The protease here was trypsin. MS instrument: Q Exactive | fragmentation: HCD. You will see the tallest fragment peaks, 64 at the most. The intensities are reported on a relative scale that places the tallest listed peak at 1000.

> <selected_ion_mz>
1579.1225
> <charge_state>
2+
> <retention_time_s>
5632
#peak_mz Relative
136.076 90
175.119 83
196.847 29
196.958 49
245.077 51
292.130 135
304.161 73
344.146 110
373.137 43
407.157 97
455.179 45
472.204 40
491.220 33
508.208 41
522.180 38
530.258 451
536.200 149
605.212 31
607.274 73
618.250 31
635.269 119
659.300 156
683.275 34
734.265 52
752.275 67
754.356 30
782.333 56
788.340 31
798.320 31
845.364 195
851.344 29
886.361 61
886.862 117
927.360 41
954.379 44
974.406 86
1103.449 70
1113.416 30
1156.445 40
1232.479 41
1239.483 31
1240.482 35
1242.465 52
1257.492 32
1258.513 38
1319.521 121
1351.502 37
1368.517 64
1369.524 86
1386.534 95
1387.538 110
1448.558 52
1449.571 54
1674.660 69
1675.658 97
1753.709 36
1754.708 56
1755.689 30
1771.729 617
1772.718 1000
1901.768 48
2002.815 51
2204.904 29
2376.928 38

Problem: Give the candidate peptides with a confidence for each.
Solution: YQDEVFGDSDTEPPEESEEEGEEPEER
Confidence: 99%
Close rivals: -

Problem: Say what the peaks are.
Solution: 136.076 Imm-Y, 175.119 y1, 245.077 internal-DE, 292.130 b2, 304.161 y2, 344.146 internal-DEV, 373.137 internal-QDE, 407.157 b3, 472.204 internal-QDEV, 530.258 y4, 536.200 b4, 607.274 a5, 635.269 b5, 659.300 y5, 782.333 b6, 788.340 y6, 845.364 y7, 886.361 y15++, 886.862 y15++ 13C, 954.379 b8, 974.406 y8, 1103.449 y9, 1156.445 b10, 1239.483 b11-H2O, 1240.482 b11-H2O 13C, 1257.492 b11, 1319.521 y11, 1368.517 b12-H2O, 1369.524 b12-H2O 13C, 1386.534 b12, 1387.538 b12 13C, 1448.558 y12, 1449.571 y12 13C, 1674.660 y14, 1675.658 y14 13C, 1753.709 y15-H2O, 1754.708 y15-H2O 13C, 1771.729 y15, 1772.718 y15 13C

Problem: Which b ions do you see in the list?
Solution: b2, b3, b4, b5, b6, b8, b10, b11 and b12.